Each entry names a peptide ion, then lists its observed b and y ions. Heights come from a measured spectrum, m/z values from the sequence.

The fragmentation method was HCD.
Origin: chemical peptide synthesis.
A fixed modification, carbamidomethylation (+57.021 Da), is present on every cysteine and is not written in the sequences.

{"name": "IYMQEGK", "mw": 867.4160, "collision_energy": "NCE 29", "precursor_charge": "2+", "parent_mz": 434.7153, "mzs": [147.113, 204.134, 277.155, 296.642, 333.177, 378.173, 461.235, 592.276, 755.339], "intensities": [3, 13, 16, 1, 25, 2, 18, 100, 86], "ion": ["y1", "y2", "b2", "y5^2", "y3", "y6^2", "y4", "y5", "y6"]}

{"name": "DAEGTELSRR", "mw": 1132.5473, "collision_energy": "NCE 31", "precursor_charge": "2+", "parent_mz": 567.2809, "mzs": [175.119, 187.071, 316.114, 330.693, 381.217, 409.728, 418.252, 474.183, 474.249, 509.767, 531.336, 603.226, 660.379, 761.426, 818.448, 947.490, 959.443], "intensities": [13, 12, 5, 1, 1, 36, 1, 2, 8, 100, 5, 1, 1, 1, 4, 1, 9], "ion": ["y1", "b2", "b3", "y5^2", "y6^2", "y7^2", "y3", "b5", "y8^2", "y9^2", "y4", "b6", "y5", "y6", "y7", "y8", "b9"]}

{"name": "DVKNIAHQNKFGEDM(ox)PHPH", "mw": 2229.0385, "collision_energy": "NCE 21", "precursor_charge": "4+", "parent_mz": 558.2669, "mzs": [156.077, 215.103, 253.130, 375.155, 389.714, 457.241, 487.241, 530.569, 532.930, 581.942, 629.957, 659.979, 662.791, 672.655], "intensities": [63, 15, 46, 7, 17, 20, 16, 20, 24, 30, 30, 100, 9, 75], "ion": ["y1", "b2", "y2", "y6^2", "b7^2", "b4", "y4", "y13^3", "b14^3", "b15^3", "y16^3", "b17^3", "y11^2", "y17^3"]}

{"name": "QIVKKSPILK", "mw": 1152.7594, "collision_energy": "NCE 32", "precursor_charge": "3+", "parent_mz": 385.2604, "mzs": [147.113, 187.144, 235.670, 242.150, 260.197, 279.186, 299.208, 341.218, 343.234, 373.281, 391.250, 407.281, 456.816, 469.313, 470.334, 504.334, 513.358, 557.366, 597.408, 685.461, 781.493, 813.556, 912.624], "intensities": [93, 1, 70, 5, 100, 7, 3, 2, 5, 26, 2, 27, 14, 4, 72, 4, 3, 39, 1, 29, 1, 8, 1], "ion": ["y1", "y3^2", "y4^2", "b2", "y2", "y5^2", "b5^2", "b3", "y6^2", "y3", "b7^2", "y7^2", "y8^2", "b4", "y4", "b9^2", "y9^2", "y5", "b5", "y6", "b7", "y7", "y8"]}

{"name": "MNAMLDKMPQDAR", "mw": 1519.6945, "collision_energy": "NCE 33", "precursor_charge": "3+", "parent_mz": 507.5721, "mzs": [175.119, 181.095, 246.091, 246.156, 293.651, 317.128, 359.171, 361.183, 423.219, 448.168, 480.732, 489.242, 537.274, 561.252, 586.294, 602.794, 638.313, 695.334, 717.335, 804.374, 845.430, 935.415, 960.457, 1073.541, 1204.581], "intensities": [7, 1, 34, 57, 13, 29, 2, 5, 9, 1, 9, 8, 15, 1, 100, 13, 16, 13, 31, 3, 12, 1, 15, 8, 2], "ion": ["y1", "y3^2", "b2", "y2", "y5^2", "b3", "y6^2", "y3", "y7^2", "b4", "y8^2", "y4", "y9^2", "b5", "y5", "y10^2", "y11^2", "y12^2", "y6", "b7", "y7", "b8", "y8", "y9", "y10"]}

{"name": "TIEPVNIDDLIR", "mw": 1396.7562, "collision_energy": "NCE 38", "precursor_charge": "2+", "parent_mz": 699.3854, "mzs": [175.119, 215.139, 288.203, 344.182, 401.287, 516.314, 527.798, 631.341, 744.425, 858.468, 957.536, 1054.589, 1183.632], "intensities": [41, 62, 6, 6, 29, 33, 5, 36, 22, 59, 19, 100, 28], "ion": ["y1", "b2", "y2", "b3", "y3", "y4", "y9^2", "y5", "y6", "y7", "y8", "y9", "y10"]}

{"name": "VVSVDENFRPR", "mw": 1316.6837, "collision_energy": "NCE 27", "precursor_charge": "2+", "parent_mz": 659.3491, "mzs": [175.119, 199.144, 272.172, 286.176, 345.196, 409.717, 500.271, 516.765, 560.281, 575.341, 609.815, 689.384, 818.427, 933.454, 1046.526, 1119.554, 1143.579], "intensities": [15, 24, 32, 9, 13, 100, 6, 9, 45, 6, 20, 12, 12, 11, 27, 20, 7], "ion": ["y1", "b2", "y2", "b3", "y5^2", "y6^2", "b5", "y8^2", "y9^2", "y4", "y10^2", "y5", "y6", "y7", "b9", "y9", "b10"]}

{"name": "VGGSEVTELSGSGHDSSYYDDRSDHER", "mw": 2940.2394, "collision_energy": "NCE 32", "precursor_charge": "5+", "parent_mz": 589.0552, "mzs": [157.097, 175.119, 186.087, 214.119, 301.151, 304.162, 322.143, 398.171, 400.194, 430.193, 441.220, 457.707, 515.221, 529.262, 556.247, 594.575, 596.753, 613.582, 630.309, 642.593, 643.279, 661.600, 678.284, 690.611, 721.800, 728.306, 759.352, 765.316, 771.320, 799.381, 805.002, 822.830, 838.025, 891.359, 914.407, 919.870, 963.386, 991.897, 1035.413, 1091.955], "intensities": [9, 16, 1, 3, 3, 1, 5, 5, 15, 22, 29, 59, 6, 9, 1, 17, 8, 12, 3, 12, 11, 38, 5, 100, 5, 38, 12, 33, 11, 4, 9, 25, 1, 6, 2, 7, 4, 9, 10, 3], "ion": ["b2", "y1", "y4^3", "b3", "b4", "y2", "y5^2", "y9^3", "y6^2", "b5", "y3", "y7^2", "y8^2", "b6", "y4", "y14^3", "y9^2", "y15^3", "b7", "y16^3", "y5", "y17^3", "y10^2", "y18^3", "y11^2", "y19^3", "b8", "y12^2", "y20^3", "y6", "y21^3", "y13^2", "y22^3", "y14^2", "y7", "y15^2", "y16^2", "y17^2", "y18^2", "y19^2"]}

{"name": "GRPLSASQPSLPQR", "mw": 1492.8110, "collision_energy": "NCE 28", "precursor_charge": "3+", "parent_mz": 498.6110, "mzs": [175.119, 200.619, 214.130, 256.153, 257.161, 291.672, 303.178, 311.183, 335.188, 349.203, 399.217, 400.230, 424.267, 447.743, 491.259, 511.299, 513.314, 582.336, 600.346, 669.368, 697.399, 797.426, 825.458, 981.511, 1094.595], "intensities": [2, 3, 2, 1, 1, 7, 1, 1, 11, 38, 9, 25, 4, 1, 1, 8, 7, 28, 14, 13, 100, 28, 1, 1, 1], "ion": ["y1", "y3^2", "b2", "b5^2", "y4^2", "b6^2", "y2", "b3", "b7^2", "y6^2", "b8^2", "y3", "b4", "b9^2", "b10^2", "b5", "y4", "b6", "y5", "b7", "y6", "b8", "y7", "b10", "b11"]}

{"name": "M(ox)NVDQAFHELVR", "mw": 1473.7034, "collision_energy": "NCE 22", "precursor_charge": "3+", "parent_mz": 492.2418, "mzs": [175.119, 262.086, 274.187, 327.190, 361.154, 387.271, 400.724, 436.243, 476.181, 480.206, 500.272, 516.314, 544.727, 557.786, 601.269, 604.240, 607.320, 653.373, 664.341, 675.277, 800.441, 822.345, 871.478, 1114.564], "intensities": [3, 24, 2, 10, 18, 3, 9, 16, 4, 3, 25, 9, 2, 100, 1, 1, 71, 7, 27, 2, 2, 1, 1, 1], "ion": ["y1", "b2", "y2", "y5^2", "b3", "y3", "y6^2", "y7^2", "b4", "b8^2", "y8^2", "y4", "b9^2", "y9^2", "b10^2", "b5", "y10^2", "y5", "y11^2", "b6", "y6", "b7", "y7", "y9"]}